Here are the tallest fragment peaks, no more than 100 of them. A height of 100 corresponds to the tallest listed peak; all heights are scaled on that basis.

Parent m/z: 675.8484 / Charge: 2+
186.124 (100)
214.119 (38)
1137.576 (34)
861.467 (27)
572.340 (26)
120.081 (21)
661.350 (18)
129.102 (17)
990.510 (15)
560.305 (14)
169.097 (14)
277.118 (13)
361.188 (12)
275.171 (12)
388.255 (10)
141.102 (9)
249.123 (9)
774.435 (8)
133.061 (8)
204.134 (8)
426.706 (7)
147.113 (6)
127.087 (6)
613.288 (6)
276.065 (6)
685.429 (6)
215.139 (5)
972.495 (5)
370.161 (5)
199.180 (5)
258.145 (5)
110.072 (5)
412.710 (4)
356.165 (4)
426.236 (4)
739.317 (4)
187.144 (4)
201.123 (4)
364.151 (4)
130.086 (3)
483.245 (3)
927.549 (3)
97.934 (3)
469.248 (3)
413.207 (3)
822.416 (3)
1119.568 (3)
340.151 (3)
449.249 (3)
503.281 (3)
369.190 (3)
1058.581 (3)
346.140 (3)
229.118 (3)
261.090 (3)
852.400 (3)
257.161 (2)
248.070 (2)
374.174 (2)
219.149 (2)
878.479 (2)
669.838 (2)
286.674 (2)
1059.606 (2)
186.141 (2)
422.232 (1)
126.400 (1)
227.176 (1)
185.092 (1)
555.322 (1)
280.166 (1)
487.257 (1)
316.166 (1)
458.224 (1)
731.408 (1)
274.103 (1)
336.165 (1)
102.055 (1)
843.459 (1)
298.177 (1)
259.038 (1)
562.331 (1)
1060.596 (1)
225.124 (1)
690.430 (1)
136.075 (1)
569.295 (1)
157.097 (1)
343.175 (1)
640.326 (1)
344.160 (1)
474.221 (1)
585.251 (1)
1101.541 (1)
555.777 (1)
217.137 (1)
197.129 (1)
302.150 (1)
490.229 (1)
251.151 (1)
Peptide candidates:
#1 NVFESLTGDLAGK - confident
Modifications: none
Chemical formula: C59H95N15O21
Intensity explained: 67%
Cleavages seen: 11 of 12
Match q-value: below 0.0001
Measured neutral mass: 1349.682 Da
Residues the ladder does not order: N1-V2
Fragment matches: 102.055 -> Imm-E, 120.081 -> Imm-F, 129.102 -> y1-H2O, 130.086 -> y1-NH3, 147.113 -> y1, 186.124 -> a2, 187.144 -> int. LT-CO, 197.129 -> int. LT-H2O, 201.123 -> int. SL, 204.134 -> y2, 214.119 -> b2, 215.139 -> int. LT, 229.118 -> int. DL, 249.123 -> int. FE-CO, 257.161 -> y3-H2O, 258.145 -> y3-NH3, 274.103 -> int. TGD, 275.171 -> y3, 277.118 -> int. FE, 343.175 -> b3-H2O, 344.160 -> b3-NH3, 346.140 -> int. FES-H2O, 361.188 -> b3, 364.151 -> int. FES, 388.255 -> y4, 422.232 -> y9-H2O^2, 490.229 -> b4, 503.281 -> y5, 560.305 -> y6, 569.295 -> y11^2, 661.350 -> y7, 774.435 -> y8, 843.459 -> y9-H2O, 861.467 -> y9, 972.495 -> y10-H2O, 990.510 -> y10, 1119.568 -> y11-H2O, 1137.576 -> y11
Probably co-isolated: DC[Carbamidomethyl]KPTHLLMEIIPSLQK/3 at m/z 675.03, with 276.065 -> b2, 572.340 -> y5, 685.429 -> y6, 739.317 -> b6, 852.400 -> b7, 927.549 -> y8

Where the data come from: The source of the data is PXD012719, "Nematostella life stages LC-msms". Source organism: Nematostella vectensis. The digesting enzyme was trypsin. MS2 spectra: HCD, acquired on Q Exactive.